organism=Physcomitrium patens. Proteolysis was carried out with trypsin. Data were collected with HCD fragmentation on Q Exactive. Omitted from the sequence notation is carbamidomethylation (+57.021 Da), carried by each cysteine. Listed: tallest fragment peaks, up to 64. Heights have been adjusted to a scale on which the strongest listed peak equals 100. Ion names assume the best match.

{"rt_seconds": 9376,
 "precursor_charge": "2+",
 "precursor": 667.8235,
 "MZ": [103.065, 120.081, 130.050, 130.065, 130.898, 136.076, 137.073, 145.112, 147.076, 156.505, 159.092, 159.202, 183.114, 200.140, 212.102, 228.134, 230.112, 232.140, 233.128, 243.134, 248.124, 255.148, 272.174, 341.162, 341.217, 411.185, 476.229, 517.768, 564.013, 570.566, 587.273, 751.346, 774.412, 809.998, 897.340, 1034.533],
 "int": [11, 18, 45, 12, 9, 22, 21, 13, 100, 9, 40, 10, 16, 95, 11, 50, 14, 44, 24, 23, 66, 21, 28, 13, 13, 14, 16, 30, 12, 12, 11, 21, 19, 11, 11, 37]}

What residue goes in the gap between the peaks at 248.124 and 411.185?
The gap comes to 163.061. The residue that fits is tyrosine (Y), residue mass 163.063.

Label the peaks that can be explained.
[(147.076, "y1"), (248.124, "y2"), (411.185, "y3"), (751.346, "y6"), (228.134, "b2"), (341.217, "b3"), (130.050, "y1-NH3"), (230.112, "y2-H2O"), (200.140, "a2"), (212.102, "NP internal"), (243.134, "LE internal"), (341.162, "PGW internal"), (136.076, "immonium Y"), (159.092, "immonium W")]

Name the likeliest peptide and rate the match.
#1 NILENPGWYTQ, high

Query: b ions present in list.
b2 and b3.

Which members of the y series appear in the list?
y1, y2, y3 and y6.

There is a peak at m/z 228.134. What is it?
The signal at m/z 228.134 corresponds to b2, namely the first 2 residues (NI), charge 1+.